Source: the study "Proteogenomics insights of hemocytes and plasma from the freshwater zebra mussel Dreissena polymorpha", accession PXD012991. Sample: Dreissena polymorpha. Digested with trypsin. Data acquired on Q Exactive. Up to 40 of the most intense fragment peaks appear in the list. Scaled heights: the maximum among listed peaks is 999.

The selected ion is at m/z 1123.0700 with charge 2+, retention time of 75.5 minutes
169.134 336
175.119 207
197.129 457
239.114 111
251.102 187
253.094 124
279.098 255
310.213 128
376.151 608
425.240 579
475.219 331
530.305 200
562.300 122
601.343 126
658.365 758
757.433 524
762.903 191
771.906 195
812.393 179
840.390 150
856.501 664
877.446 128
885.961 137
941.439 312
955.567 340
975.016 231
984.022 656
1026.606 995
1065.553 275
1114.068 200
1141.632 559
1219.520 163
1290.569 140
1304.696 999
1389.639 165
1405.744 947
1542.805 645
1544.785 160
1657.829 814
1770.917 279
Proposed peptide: DYPVIDHTYDAVVVGAGGAGLR (secure, 99%)
Modified residues: none | Molecular formula: C100H153N27O32 | Precursor mass error: +3.5 ppm | Explained intensity: 99% | Backbone bonds with an ion: 17 of 21 | Protein match: FAD-dependent oxidoreductase 2 FAD-binding domain-containing protein (DPMN_021443, A0A9D4S9Y9) | Location: 7-28 | Protein's organism: Dreissena polymorpha | Residues whose order the peaks leave open: G17-L21
Matched peaks: 1304.70 = y14 | 1026.61 = y12 | 1405.74 = y15 | 1657.83 = y17 | 658.37 = y8 | 856.50 = y10 | 984.02 = y20++ | 1542.81 = y16 | 376.15 = b3 | 425.24 = internal-PVID | 1141.63 = y13 | 757.43 = y9 | 197.13 = internal-PV | 955.57 = y11 | 169.13 = internal-PV-CO | 475.22 = b4 | 941.44 = b8 | 1770.92 = y18 | 1065.55 = y21++ | 279.10 = b2 | 975.02 = y20-H2O++ | 175.12 = y1 | 530.31 = y6 | 1114.07 = parent-H2O++ | 771.91 = y16++ | 762.90 = y16-H2O++ | 251.10 = a2 | 812.39 = a7 | 1389.64 = b12 | 1219.52 = b10 | 840.39 = b7 | 1290.57 = b11 | 885.96 = y18++ | 310.21 = internal-PVI | 877.45 = y18-NH3++ | 601.34 = y7 | 253.09 = internal-DH | 562.30 = internal-PVIDH | 239.11 = internal-HT